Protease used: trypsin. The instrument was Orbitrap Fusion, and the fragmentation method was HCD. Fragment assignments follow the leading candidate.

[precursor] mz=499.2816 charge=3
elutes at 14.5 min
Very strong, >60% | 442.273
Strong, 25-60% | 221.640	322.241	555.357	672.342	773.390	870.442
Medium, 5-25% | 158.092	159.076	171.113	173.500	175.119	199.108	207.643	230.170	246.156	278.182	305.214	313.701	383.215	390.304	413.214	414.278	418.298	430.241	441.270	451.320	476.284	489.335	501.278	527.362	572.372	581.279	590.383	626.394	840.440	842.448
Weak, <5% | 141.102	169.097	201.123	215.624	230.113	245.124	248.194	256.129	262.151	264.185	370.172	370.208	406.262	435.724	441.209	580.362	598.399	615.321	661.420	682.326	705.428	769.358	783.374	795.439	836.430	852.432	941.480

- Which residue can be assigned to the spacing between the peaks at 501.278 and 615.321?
  The interval measures 114.043 and matches asparagine (N), residue mass 114.043.

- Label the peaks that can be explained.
  175.12 is y(1) +R, 262.15 is y(2) +S, 430.24 is y(4) +PA, 215.62 is y(4)++, 501.28 is y(5) +A, 615.32 is y(6) +N, 672.34 is y(7) +G, 773.39 is y(8) +T, 870.44 is y(9) +P, 435.72 is y(9)++, 941.48 is y(10) +A, 442.27 is b(1) +(+304.21)-H, 221.64 is b(1)++, 555.36 is b(2) +L, 278.18 is b(2)++, 626.39 is b(3) +A, 313.70 is b(3)++, 158.09 is y(1)-NH3, 245.12 is y(2)-NH3, 413.21 is y(4)-NH3, 852.43 is y(9)-H2O, 414.28 is a(1), 527.36 is a(2), 598.40 is a(3), 141.10 is internal AP-CO, 159.08 is internal TG, 169.10 is internal AP, 171.11 is internal PT-CO, 199.11 is internal PT, 256.13 is internal PTG, 370.17 is internal PTGN, 441.21 is internal PTGNA, 305.21 is tag ion

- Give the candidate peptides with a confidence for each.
  (+304.21)-HLAPTGNAPASR
Reliability: 0.99
Not ruled out: none in contention

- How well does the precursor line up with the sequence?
  theoretical_mz=499.2815; error=+0.1 ppm.

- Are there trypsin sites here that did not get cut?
  It has none.

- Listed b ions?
  b1, b2 and b3.